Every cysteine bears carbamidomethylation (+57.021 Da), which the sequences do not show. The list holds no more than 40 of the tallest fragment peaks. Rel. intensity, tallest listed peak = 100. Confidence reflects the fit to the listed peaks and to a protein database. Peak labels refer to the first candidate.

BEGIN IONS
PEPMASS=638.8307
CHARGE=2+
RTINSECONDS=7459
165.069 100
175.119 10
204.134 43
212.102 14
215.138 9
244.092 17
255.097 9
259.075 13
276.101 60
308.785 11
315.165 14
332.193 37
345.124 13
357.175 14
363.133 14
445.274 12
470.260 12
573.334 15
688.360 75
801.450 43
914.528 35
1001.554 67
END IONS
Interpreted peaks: 204.134: y2, 332.193: y3, 445.274: y4, 573.334: y5, 688.360: y6, 801.450: y7, 914.528: y8, 1001.554: y9, 276.101: b2, 363.133: b3, 315.165: y3-NH3, 212.102: b2-CH4SO, 259.075: b2-NH3, 345.124: b3-H2O, 244.092: int DQ, 357.175: int IDQ, 470.260: int LIDQ
Best match: M(ox)QSLIDQLQGK
Est. probability: 99%
Lower-ranked matches: nothing close
Modified residues: oxidation on M1; Intensity explained: 78%; Bonds covered: 8 of 10; Precursor neutral mass: 1275.647 Da; Stretches of unproven order: M1-Q2, G10-K11

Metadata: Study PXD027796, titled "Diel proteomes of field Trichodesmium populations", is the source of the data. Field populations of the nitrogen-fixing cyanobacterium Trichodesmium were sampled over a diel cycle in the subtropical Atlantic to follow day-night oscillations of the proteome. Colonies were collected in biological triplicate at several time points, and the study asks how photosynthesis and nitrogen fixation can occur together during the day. The sample: organism: Trichodesmium; material: colonies of mixed morphology; setting: open ocean surface, subtropical Atlantic; extract: SDS protein extract, tryptic digest. The digest was prepared with trypsin. Acquisition instrument: Q Exactive HF.